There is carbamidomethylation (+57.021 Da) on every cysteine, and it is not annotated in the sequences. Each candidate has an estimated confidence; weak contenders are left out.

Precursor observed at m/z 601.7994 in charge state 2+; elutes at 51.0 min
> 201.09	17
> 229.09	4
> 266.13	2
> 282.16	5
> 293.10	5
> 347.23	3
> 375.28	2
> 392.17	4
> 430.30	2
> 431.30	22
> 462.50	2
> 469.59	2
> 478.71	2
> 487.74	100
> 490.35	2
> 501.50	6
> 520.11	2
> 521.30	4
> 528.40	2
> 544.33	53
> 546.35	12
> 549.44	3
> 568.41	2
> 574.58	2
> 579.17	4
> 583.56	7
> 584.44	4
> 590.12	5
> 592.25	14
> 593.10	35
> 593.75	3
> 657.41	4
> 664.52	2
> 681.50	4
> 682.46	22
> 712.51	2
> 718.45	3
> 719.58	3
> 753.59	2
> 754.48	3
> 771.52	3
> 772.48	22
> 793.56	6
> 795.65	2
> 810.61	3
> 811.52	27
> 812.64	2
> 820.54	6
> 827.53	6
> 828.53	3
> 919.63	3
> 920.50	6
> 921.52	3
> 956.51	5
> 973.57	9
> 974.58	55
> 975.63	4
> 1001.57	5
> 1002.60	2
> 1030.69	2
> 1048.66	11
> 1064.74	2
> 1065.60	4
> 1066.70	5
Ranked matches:
#1 DIYEK(+8)DFEK(+8), confident
Elemental formula: C42[13C]12H79N7[15N]4O19; Calculated mass: 1201.5838 Da; Mass error: +0.4 ppm; Bonds covered: 8 of 8; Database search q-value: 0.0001; Source protein: Cell cycle protein GpsB (gpsB, A6QGZ6); Measured neutral mass: 1201.584 Da
Fragment ions: 487.74: y7++ | 974.58: y7 | 544.33: y8++ | 593.10: prec-H2O++ | 811.52: y6 | 682.46: y5 | 431.30: y3 | 772.48: b6 | 201.09: a2 | 546.35: y4 | 1048.66: b8 | 793.56: y6-H2O | 956.51: y7-H2O | 392.17: b3 | 657.41: b5 | 229.09: b2 | 975.63: y7 M+1 | 521.30: b4 | 754.48: b6-H2O | 919.63: b7 | 528.40: y4-H2O | 812.64: y6 M+1

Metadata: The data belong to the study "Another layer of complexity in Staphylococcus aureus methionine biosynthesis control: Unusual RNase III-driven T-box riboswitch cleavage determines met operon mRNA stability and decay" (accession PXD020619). Sample from Staphylococcus aureus subsp. aureus str. Newman. Proteins were cut into peptides with trypsin. Fragmentation used: CID. Fragment m/z values are accurate only to about 0.5.